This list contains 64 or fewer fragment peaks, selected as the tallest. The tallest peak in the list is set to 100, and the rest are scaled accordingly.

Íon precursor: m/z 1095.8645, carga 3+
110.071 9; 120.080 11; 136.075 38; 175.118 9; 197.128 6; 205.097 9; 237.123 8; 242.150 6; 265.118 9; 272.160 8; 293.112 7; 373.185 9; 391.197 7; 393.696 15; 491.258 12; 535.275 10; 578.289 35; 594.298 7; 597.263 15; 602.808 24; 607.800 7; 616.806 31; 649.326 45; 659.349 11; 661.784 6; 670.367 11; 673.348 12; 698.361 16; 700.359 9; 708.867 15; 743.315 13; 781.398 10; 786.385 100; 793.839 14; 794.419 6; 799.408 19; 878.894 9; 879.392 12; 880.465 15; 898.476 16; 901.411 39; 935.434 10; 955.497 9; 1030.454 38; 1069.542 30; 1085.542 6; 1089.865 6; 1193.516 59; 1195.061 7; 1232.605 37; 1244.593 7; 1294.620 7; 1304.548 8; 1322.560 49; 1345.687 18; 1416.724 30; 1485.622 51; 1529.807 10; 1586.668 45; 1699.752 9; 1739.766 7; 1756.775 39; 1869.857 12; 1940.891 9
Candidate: FGVSLGHTVGNYLALGLTYEYEDHASTNTR - very strong, 99%
Chemical formula: C146H217N39O48
Monoisotopic mass: 3284.5738 Da
Bond coverage: 23 of 29
Residues whose order the peaks leave open: F1-G2, V3-S4, L5-H7, T27-T29
What each peak is: 175.118 is y1 | 491.258 is y4 | 578.289 is y5 | 649.326 is y6 | 786.385 is y7 | 393.696 is y7++ | 901.411 is y8 | 1030.454 is y9 | 1193.516 is y10 | 597.263 is y10++ | 1322.560 is y11 | 661.784 is y11++ | 1485.622 is y12 | 743.315 is y12++ | 1586.668 is y13 | 793.839 is y13++ | 1699.752 is y14 | 1756.775 is y15 | 878.894 is y15++ | 1869.857 is y16 | 935.434 is y16++ | 1940.891 is y17 | 1294.620 is y23++ | 205.097 is b2 | 391.197 is b4 | 698.361 is b7 | 799.408 is b8 | 898.476 is b9 | 955.497 is b10 | 1069.542 is b11 | 535.275 is b11++ | 1232.605 is b12 | 616.806 is b12++ | 1345.687 is b13 | 673.348 is b13++ | 1416.724 is b14 | 708.867 is b14++ | 1529.807 is b15 | 1304.548 is y11-H2O | 373.185 is b4-H2O | 781.398 is b8-H2O | 880.465 is b9-H2O | 607.800 is b12-H2O++ | 700.359 is b14-NH3++ | 670.367 is a7 | 1089.865 is precursor-H2O+++ | 237.123 is internal TY-CO | 242.150 is internal ALG | 265.118 is internal TY | 272.160 is internal GLT | 293.112 is internal YE | 110.071 is imm(H) | 120.080 is imm(F) | 136.075 is imm(Y) | 879.392 is y15++ isotope

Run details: Organism of origin: Prevotella intermedia ATCC 25611 = DSM 20706. Recorded for this sample: strain: ATCC 25611; medium: brain-heart infusion and tryptic soy broth with hemin, vitamin K and cysteine; time: 24 h growth. Proteolysis: trypsin. The mass spectrometer was Orbitrap Fusion Lumos.